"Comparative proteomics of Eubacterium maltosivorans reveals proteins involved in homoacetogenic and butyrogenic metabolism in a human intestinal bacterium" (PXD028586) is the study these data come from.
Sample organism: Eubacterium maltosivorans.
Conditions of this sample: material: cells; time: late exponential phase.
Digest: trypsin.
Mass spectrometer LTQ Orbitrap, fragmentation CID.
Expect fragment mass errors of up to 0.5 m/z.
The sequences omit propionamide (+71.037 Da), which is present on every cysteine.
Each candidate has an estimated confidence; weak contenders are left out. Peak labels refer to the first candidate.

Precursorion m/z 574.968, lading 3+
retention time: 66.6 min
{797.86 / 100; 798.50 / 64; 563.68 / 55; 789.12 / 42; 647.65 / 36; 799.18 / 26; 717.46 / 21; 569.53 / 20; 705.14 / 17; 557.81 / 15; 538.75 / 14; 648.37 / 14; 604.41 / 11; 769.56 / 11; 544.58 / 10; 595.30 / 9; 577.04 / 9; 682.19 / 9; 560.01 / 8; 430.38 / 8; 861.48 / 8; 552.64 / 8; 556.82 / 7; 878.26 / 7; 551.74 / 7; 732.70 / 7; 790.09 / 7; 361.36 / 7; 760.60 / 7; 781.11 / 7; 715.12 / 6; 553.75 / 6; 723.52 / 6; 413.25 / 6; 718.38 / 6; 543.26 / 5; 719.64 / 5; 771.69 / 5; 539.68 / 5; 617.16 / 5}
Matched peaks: [(361.36, "y3+"), (604.41, "y5+"), (717.46, "y6+"), (538.75, "y9++"), (647.65, "y11++"), (705.14, "y12++"), (769.56, "y13++"), (797.86, "y14++"), (430.38, "b4+"), (648.37, "b6+"), (682.19, "b12++"), (789.12, "b14++"), (413.25, "b4-NH3+"), (718.38, "y6+ iso1")]
Suggested sequence: KGEDAFTEKLNETLK - 0.99
Mods: none
Explained intensity: 48%
Backbone bonds with an ion: 9 of 14
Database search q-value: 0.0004
From protein: Amino acid ABC transporter substrate-binding protein (CPZ25_001720, A0A4P9C3Y4)
Protein positions: 233-247
Protein's organism: Eubacterium maltosivorans
Measured neutral mass: 1721.882 Da
Residues whose order the peaks leave open: A5-F6, T7-K9, N11-E12, T13-L14